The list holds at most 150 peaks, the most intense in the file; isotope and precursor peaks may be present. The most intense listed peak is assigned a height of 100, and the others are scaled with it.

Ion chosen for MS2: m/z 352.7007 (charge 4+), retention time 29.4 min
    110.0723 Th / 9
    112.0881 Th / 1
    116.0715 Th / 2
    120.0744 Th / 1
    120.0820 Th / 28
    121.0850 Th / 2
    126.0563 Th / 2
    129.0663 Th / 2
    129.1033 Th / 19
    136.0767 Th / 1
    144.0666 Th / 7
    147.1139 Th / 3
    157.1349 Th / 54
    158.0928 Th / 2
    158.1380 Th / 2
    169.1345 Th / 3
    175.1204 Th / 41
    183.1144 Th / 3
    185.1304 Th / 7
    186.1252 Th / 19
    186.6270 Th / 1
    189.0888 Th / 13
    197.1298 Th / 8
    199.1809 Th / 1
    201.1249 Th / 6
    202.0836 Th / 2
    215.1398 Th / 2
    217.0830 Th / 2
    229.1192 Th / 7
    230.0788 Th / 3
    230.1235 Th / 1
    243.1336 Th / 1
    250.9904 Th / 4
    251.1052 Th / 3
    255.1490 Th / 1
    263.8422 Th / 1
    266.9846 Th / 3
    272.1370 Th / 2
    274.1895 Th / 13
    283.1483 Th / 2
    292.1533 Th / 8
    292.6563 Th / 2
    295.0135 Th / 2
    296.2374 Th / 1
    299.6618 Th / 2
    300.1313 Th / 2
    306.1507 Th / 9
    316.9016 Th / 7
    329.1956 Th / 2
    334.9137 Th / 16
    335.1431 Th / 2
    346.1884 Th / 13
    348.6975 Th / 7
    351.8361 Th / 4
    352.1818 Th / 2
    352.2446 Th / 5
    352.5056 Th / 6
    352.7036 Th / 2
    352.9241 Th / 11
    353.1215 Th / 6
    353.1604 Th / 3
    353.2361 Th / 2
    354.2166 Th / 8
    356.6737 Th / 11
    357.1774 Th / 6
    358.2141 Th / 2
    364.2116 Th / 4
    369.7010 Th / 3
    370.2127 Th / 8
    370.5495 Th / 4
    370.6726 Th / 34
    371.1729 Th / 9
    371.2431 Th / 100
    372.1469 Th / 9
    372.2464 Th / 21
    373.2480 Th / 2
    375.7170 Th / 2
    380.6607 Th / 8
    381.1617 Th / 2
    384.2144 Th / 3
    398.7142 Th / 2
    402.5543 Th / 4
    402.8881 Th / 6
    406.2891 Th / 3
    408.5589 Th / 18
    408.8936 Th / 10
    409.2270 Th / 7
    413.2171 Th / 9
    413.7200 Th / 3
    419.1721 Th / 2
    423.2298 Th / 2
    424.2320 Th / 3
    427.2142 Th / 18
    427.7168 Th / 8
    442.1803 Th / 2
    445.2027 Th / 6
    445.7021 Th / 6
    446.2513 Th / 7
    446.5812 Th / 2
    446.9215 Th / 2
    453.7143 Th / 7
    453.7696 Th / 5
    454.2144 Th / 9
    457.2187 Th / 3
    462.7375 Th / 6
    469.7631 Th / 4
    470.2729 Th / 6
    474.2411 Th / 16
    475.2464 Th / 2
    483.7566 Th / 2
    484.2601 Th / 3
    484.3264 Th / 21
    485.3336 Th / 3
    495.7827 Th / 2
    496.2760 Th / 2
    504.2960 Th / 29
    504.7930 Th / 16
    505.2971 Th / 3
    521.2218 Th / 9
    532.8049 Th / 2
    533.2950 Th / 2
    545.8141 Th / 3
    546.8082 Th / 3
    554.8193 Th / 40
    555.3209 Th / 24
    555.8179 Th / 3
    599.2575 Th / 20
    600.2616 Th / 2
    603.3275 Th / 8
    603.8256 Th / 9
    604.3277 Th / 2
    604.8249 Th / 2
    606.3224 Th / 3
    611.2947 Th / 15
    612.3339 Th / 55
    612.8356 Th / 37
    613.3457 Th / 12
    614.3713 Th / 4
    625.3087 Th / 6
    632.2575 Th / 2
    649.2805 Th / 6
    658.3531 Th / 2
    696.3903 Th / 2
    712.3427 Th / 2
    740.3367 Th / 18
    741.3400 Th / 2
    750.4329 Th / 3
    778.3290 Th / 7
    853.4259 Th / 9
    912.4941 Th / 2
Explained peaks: y1 (175.1204) | y2 (274.1895) | y3 (371.2431) | y3^2+ (186.1252) | y4 (484.3264) | y6 (750.4329) | y6^2+ (375.7170) | y7^2+ (453.7696) | y8^2+ (504.2960) | y9^2+ (554.8193) | y9^3+ (370.2127) | y10^2+ (612.3339) | y10^3+ (408.5589) | y11^3+ (446.2513) | b2 (185.1304) | b6 (658.3531) | b8^2+ (462.7375) | y1-NH3 (158.0928) | y8-NH3^2+ (495.7827) | y9-H2O^2+ (545.8141) | y10-H2O^2+ (603.3275) | y10-NH3^2+ (603.8256) | b8-NH3^2+ (454.2144) | a2 (157.1349) | parent^4+ (352.7036) | internal-PV-CO (169.1345) | internal-DT-CO (189.0888) | internal-PV (197.1298) | internal-LD-CO (201.1249) | internal-EL-CO (215.1398) | internal-DT (217.0830) | internal-LD (229.1192) | internal-EL (243.1336) | immonium H (110.0723) | immonium R-NH3 (112.0881) | a2 isotope (158.1380) | y3^2+ isotope (186.6270) | internal-LD isotope (230.1235) | y9^3+ isotope (370.5495) | y3 isotope (372.2464) | y3 2nd isotope (373.2480) | y10^3+ isotope (408.8936) | y10^3+ 2nd isotope (409.2270) | y11^3+ isotope (446.5812) | y4 isotope (485.3336) | y8^2+ isotope (504.7930) | y8^2+ 2nd isotope (505.2971) | y9^2+ isotope (555.3209) | y9^2+ 2nd isotope (555.8179) | y10-NH3^2+ isotope (604.3277) | y10-NH3^2+ 2nd isotope (604.8249) | y10^2+ isotope (612.8356)
Sequence: ALDTTRHELPVR
Match confidence: near certain, 99%
Monoisotopic mass: 1406.7630 Da; Precursor error: +7.6 ppm; Matched intensity: 55%; Protein: HAUS augmin-like complex subunit 8 (HAUS8, Q9BT25); Precursor neutral mass: 1406.774 Da

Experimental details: Species of origin: Homo sapiens. Note that fragmentation was by HCD.